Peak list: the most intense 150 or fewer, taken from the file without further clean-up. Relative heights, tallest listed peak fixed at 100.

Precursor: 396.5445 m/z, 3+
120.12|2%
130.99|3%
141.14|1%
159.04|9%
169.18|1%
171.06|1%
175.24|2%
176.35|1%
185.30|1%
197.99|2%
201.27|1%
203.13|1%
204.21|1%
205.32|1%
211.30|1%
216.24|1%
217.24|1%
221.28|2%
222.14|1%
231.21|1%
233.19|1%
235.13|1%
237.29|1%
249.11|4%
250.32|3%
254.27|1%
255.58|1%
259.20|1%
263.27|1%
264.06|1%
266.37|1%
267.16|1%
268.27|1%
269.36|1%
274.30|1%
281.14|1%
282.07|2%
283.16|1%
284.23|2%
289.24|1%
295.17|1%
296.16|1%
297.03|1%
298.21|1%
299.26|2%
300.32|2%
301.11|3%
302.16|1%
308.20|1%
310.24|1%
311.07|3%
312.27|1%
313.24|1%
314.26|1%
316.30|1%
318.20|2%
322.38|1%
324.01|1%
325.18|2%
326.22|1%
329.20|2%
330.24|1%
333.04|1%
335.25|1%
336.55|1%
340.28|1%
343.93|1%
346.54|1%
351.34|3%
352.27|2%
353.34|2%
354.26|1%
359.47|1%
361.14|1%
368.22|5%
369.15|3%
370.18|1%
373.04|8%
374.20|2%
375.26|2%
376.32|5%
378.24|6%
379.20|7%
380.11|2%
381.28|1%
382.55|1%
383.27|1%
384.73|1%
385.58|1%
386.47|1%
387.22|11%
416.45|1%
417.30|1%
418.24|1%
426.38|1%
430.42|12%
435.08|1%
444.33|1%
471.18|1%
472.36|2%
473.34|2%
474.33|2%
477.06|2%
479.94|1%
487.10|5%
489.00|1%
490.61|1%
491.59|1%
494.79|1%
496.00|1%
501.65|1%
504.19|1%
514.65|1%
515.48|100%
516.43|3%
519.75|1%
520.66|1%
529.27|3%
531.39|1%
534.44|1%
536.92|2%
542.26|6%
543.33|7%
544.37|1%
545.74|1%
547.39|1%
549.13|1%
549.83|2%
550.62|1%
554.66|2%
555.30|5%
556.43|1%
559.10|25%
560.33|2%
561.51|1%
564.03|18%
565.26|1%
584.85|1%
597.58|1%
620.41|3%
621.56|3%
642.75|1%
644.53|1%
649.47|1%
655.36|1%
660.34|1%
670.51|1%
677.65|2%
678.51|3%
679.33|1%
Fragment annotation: 430.42 [y7(2+)]; 515.48 [y9(2+) +GL]; 559.10 [y10(2+) +S]; 159.04 [b2 +AS]; 329.20 [b4 +GL]; 130.99 [a2]
Candidates:
1. ASGLDFSHVVR - firm
Modifications: none; Chemical formula: C52H82N16O16; Calculated mass: 1186.6095 Da; Error: +1.8 ppm; Bond coverage: 3 of 10; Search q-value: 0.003; Neutral mass: 1186.612 Da; Termini: one end was not made by the enzyme; Order taken from the database: G3-L4, D5-R11

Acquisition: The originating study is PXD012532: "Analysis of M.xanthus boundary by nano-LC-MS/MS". The sample derives from Myxococcus xanthus DK 1622. Recorded for this sample: strain: DK1622; material: colony cells from interaction zone; medium: CTT agar (1.5%); pairing: wild type with wild type (non-boundary); genotype: wild type. The proteins had been digested by trypsin. The instrument in this experiment was LTQ Orbitrap Velos; ions were fragmented by CID. Low-resolution MS/MS; allow 0.5 m/z on fragment masses.